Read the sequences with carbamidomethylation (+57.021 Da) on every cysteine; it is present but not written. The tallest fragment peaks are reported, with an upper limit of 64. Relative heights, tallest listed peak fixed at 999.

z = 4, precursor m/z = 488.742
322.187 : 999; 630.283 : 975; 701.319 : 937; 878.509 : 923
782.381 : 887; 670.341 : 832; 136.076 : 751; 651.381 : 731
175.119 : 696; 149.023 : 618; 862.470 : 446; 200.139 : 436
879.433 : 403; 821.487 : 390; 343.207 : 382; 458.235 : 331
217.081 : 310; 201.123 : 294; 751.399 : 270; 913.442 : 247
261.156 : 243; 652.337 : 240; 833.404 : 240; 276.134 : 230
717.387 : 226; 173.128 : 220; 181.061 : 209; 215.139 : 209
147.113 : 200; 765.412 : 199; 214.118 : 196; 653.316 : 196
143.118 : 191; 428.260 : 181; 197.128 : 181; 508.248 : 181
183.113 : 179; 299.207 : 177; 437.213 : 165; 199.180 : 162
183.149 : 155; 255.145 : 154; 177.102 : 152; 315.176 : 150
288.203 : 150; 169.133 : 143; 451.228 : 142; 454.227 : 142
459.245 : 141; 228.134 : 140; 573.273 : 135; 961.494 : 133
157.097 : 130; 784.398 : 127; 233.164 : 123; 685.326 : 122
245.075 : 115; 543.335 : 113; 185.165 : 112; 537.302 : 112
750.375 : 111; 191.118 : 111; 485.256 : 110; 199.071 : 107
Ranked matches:
#1 DELENFKDKYPNHFR | 90%
Modified residues: none
Explained intensity: 24%
Protein's organism: Schistosoma mansoni
Precursor neutral mass: 1950.939 Da
Stretches of unproven order: D1-E2, L3-N5, F6-D8, P11-N12
Peak assignments:
136.076,Imm-Y
175.119,y1
217.081,a2
245.075,b2
322.187,y2
451.228,y10+++
459.245,y3
653.316,y5-NH3
670.341,y5
833.404,y6
961.494,y7
Likely also present: VGGIYTVIR [z=2] - b2 157.097, b3 214.118, y2 288.203, y5 651.381, y7 821.487, y8 878.509

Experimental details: Organism(s): Schistosoma mansoni. Proteins were cut into peptides with trypsin.